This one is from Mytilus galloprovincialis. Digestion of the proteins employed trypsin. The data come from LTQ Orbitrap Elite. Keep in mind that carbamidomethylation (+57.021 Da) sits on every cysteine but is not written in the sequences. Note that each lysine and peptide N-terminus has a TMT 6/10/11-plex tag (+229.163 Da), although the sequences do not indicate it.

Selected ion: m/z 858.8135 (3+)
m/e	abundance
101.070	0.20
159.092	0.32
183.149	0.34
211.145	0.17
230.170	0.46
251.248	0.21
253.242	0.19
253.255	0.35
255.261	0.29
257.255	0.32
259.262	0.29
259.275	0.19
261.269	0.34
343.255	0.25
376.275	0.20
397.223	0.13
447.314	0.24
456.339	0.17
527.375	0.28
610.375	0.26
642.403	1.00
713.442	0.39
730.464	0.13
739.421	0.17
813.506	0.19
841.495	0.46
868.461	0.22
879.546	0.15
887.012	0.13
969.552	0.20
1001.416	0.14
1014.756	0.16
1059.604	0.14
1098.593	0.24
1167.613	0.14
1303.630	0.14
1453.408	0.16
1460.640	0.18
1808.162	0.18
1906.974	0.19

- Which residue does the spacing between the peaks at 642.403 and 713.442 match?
  gap=71.039; residue=alanine (A); residue mass=71.037

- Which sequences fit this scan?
  ILADAQQEVPLWLEEYAK, 0.99

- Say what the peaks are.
  642.40 [b4], 841.50 [b6], 230.17 [intact tag], 713.44 [b5], 183.15 [internal-PL-CO], 159.09 [imm W], 527.38 [b3], 610.38 [y3], 343.26 [b1], 1098.59 [b8], 447.31 [y2], 868.46 [y5], 376.28 [y1], 101.07 [imm Q], 969.55 [b7], 813.51 [a6], 456.34 [b2], 739.42 [y4], 211.15 [internal-PL], 1167.61 [y7], 397.22 [internal-PLW]

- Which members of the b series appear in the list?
  b1, b2, b3, b4, b5, b6, b7 and b8.

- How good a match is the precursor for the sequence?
  The mass error is +1.5 ppm, as the calculated m/z is 858.8122.